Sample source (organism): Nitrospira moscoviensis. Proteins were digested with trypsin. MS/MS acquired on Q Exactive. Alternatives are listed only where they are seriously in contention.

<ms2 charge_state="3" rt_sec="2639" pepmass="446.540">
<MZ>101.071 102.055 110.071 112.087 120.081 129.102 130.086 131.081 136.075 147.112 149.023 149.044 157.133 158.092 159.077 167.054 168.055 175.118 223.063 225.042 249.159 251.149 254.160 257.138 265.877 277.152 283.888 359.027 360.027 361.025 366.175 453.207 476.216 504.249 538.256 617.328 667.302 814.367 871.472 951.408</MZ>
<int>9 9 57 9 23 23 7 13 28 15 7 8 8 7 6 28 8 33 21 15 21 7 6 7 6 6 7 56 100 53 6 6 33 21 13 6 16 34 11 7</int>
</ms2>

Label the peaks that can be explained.
102.055 = immonium E, 110.071 = immonium H, 112.087 = immonium R-NH3, 120.081 = immonium F, 131.081 = a2, 158.092 = y1-NH3, 159.077 = b2, 175.118 = y1, 366.175 = int. DIH, 453.207 = int. SDIH, 476.216 = y7^2, 538.256 = y4, 667.302 = y5, 814.367 = y6

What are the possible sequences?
{"ASDIHFESFER": 0.99}

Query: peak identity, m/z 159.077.
The peak at m/z 159.077 belongs to b2, i.e. the first 2 residues (AS), charge 1+.

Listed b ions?
b2.